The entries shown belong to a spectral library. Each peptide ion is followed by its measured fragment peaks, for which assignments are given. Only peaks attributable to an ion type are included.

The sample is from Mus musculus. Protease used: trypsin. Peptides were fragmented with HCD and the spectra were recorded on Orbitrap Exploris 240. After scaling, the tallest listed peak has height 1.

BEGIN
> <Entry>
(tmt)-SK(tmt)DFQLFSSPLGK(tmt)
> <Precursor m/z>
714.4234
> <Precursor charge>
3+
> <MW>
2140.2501
#mz	Abundance	Ion
120.081	0.09	Imm-F
230.170	0.32	whole tag
322.220	0.10	y4 2+
376.275	0.11	y1
395.247	0.61	b3 2+
433.297	0.48	y2
468.781	0.14	b4 2+
532.810	1.00	b5 2+
546.381	0.25	y3
589.352	0.54	b6 2+
643.434	0.79	y4
662.886	0.25	b7 2+
697.397	0.16	b8-H2O 2+
706.402	0.18	b8 2+
708.749	0.04	p-NH3 3+
730.465	0.25	y5
740.912	0.11	b9-H2O 2+
741.413	0.12	b9-H2O 2+ 13C
749.917	0.07	b9 2+
789.486	0.10	b3
817.497	0.35	y6
936.557	0.05	b4
964.566	0.19	y7
1036.615	0.04	a5
1064.614	0.14	b5
1077.649	0.07	y8
1177.698	0.09	b6
1352.779	0.04	y10
END
P(correct): 99%

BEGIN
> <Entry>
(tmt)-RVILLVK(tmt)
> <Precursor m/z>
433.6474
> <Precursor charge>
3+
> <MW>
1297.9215
#mz	Abundance	Ion
193.639	0.12	b1 2+
230.170	1.00	whole tag
299.715	0.09	b3 2+
356.258	0.12	b4 2+
376.275	0.54	y1
412.800	0.11	b5 2+
468.313	0.17	b2-NH3
475.344	0.50	y2
571.404	0.20	y3-NH3
581.397	0.31	b3-NH3
588.428	0.34	y3
694.482	0.19	b4-NH3
701.512	0.09	y4
824.591	0.16	b5
END
P(correct): 99%

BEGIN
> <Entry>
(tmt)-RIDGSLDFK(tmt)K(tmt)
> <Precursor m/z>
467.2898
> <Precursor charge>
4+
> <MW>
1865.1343
#mz	Abundance	Ion
120.081	0.19	Imm-F
230.169	0.48	whole tag
307.695	1.00	b3 2+
376.275	0.43	y1
440.805	0.56	y3 2+
493.777	0.60	b7 2+
498.319	0.48	y4 2+
554.859	0.21	y5 2+
626.887	0.51	y7 2+
741.407	0.17	b5-NH3
986.550	0.19	b7
END
P(correct): 99%